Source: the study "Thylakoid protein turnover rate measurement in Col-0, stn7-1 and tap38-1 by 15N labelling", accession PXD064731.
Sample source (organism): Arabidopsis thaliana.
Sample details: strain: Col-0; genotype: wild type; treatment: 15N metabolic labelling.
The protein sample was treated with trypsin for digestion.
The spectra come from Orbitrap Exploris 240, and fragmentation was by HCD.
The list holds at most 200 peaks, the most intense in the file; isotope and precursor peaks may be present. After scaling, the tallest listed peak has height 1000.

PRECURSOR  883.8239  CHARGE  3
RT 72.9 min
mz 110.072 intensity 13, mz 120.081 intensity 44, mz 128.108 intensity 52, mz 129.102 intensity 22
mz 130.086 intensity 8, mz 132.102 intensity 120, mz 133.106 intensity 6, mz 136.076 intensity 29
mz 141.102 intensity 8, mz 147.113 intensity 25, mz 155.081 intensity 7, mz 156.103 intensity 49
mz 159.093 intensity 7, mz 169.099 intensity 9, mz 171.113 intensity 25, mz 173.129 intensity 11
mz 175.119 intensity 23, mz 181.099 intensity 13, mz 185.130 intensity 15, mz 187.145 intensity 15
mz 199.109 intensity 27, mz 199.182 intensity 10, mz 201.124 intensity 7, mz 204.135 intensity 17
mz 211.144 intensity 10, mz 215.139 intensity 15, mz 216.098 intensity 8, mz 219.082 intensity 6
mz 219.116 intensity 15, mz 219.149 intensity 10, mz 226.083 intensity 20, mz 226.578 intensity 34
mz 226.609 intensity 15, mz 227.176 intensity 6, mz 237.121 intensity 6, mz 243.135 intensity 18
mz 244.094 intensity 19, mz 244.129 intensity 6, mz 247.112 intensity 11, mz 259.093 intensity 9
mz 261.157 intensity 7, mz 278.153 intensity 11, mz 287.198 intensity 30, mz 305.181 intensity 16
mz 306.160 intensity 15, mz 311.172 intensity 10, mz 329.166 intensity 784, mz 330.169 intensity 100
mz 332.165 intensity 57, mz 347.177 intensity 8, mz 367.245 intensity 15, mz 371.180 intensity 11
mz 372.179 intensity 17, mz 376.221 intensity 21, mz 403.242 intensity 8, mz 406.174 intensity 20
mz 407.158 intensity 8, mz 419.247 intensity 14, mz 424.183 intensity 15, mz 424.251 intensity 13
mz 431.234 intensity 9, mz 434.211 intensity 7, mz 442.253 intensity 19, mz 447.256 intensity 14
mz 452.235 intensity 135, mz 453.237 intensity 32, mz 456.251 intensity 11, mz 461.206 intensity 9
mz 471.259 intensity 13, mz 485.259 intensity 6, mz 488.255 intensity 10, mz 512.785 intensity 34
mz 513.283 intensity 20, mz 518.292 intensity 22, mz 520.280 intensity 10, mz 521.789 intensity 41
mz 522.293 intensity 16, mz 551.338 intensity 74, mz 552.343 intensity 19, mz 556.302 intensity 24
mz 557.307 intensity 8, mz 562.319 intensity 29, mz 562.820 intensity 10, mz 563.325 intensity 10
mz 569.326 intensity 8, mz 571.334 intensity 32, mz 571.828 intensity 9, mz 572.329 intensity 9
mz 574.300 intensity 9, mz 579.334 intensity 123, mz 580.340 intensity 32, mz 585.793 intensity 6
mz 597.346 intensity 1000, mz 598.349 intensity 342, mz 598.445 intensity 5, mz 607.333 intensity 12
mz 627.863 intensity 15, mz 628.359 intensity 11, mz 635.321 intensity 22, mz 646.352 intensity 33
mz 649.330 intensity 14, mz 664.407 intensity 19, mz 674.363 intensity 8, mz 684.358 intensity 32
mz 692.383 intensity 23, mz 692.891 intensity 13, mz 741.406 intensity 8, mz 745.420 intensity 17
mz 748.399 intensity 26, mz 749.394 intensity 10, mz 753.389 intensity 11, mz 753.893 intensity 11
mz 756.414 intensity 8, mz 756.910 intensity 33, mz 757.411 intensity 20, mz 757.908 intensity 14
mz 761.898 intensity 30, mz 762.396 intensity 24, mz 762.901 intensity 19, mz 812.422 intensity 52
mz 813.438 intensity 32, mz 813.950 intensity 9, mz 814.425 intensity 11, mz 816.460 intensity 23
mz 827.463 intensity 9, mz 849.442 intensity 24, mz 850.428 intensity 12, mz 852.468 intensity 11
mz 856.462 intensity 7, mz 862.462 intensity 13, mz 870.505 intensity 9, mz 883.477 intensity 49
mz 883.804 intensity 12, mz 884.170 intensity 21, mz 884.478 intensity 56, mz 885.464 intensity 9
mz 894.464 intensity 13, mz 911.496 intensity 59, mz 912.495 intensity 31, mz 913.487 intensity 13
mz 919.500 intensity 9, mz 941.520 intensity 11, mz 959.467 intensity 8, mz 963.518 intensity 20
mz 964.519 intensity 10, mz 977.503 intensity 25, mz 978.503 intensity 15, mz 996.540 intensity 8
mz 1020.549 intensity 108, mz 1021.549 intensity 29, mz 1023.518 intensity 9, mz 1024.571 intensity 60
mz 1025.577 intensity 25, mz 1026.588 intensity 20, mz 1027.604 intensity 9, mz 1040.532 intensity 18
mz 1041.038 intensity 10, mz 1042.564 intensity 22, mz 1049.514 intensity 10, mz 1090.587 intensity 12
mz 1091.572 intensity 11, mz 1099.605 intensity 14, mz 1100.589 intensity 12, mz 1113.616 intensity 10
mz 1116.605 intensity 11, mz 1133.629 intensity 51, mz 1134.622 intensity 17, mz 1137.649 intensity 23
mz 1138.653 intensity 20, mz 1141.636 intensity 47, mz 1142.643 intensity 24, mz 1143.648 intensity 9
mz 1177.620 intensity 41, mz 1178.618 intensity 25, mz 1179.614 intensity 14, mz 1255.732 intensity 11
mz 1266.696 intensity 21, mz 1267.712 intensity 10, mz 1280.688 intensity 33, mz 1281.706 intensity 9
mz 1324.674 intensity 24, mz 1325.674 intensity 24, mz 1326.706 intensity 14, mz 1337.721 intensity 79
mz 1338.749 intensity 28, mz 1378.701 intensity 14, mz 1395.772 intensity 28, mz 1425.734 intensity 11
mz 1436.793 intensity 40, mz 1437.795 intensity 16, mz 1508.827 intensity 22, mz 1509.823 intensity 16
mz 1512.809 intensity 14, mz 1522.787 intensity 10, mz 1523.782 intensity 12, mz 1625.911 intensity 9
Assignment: RPIPSIYNTVLQ[Deamidated]ELIVQQHLMR (very high, 99%)
Molecular formula: C119H197N33O33S | Calculated monoisotopic mass: 2648.4472 Da | Precursor mass error: +1.0 ppm | Backbone bonds with an ion: 18 of 21 | Protein: Protein THYLAKOID FORMATION 1, chloroplastic (THF1, Q9SKT0) | Location: 80-101 | Species: Arabidopsis thaliana
Labelled peaks:
- 551.34: b5
- 1024.57: y8
- 911.50: y7
- 812.42: y6
- 1141.64: b10
- 521.79: b9++
- 512.79: y8++
- 756.91: b13++
- 684.36: y5
- 813.44: b14++
- 912.50: y7 M+1
- 136.08: Imm-Y
- 562.32: b10-H2O++
- 748.40: b13-NH3++
- 1025.58: y8 M+1
- 1142.64: b10 M+1
- 556.30: y4
- 175.12: y1
- 692.38: b12++
- 1137.65: y9
- 1042.56: b9
- 1508.83: y12
- 1266.70: y10
- 1026.59: y8 M+2
- 513.28: y8++ M+1
- 757.41: b13++ M+1
- 1138.65: y9 M+1
- 664.41: b6
- 552.34: b5 M+1
- 1509.82: y12 M+1
- 522.29: b9++ M+1
- 627.86: b11++
- 367.25: b3
- 306.16: y2
- 1512.81: b13
- 419.25: y3
- 1378.70: y11-NH3
- 757.91: b13++ M+2
- 471.26: b8++
- 894.46: y7-NH3
- 110.07: Imm-H
- 692.89: b12++ M+1
- 456.25: y7++
- 941.52: b8
- 628.36: b11++ M+1
- 563.33: b10-H2O++ M+2
- 562.82: b10-H2O++ M+1
- 1625.91: b14
- 1143.65: b10 M+2
- 827.46: b7
- 557.31: y4 M+1
- 569.33: y9++